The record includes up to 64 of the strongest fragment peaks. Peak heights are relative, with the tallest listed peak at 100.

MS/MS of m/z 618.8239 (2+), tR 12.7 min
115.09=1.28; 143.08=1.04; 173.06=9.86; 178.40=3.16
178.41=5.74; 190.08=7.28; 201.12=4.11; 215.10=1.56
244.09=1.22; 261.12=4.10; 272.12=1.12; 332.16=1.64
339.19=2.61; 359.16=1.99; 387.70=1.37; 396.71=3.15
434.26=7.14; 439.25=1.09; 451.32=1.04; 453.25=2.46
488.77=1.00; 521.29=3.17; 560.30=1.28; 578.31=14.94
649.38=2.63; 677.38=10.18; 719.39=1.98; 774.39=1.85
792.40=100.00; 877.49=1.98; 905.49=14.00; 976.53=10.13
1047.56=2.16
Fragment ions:
- AA-CO internal, 115.09
- AA internal, 143.08
- y2-NH3, 173.06
- y2, 190.08
- VD internal, 215.10
- y3-NH3, 244.09
- y3, 261.12
- GVD internal, 272.12
- y4, 332.16
- SGVD internal, 359.16
- b1, 434.26
- b2, 521.29
- b3-H2O, 560.30
- b3, 578.31
- a4, 649.38
- b4, 677.38
- b5-H2O, 774.39
- b5, 792.40
- a6, 877.49
- b6, 905.49
- b7, 976.53
- b8, 1047.56
Hits:
1. [+304.2071]-ESGVDIAAGN 99%
Modified residues: a TMTpro tag on the N-terminus | Formula: C45[13C]7H86N12[15N]2O20 | Precursor mass error: +1.1 ppm | Explained intensity: 88% | Bond coverage: 8 of 9 | Taxon: Homo sapiens | Order not shown by the fragments: G9-N10

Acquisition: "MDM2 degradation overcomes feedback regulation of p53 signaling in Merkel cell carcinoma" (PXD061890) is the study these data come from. The material is from Homo sapiens. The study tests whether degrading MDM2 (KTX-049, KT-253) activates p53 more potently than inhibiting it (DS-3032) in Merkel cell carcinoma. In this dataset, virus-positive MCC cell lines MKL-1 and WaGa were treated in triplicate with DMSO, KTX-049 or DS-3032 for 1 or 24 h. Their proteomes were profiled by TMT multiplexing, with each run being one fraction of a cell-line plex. The protein sample was treated with trypsin for digestion. MS instrument: Orbitrap Fusion Lumos | fragmentation: HCD.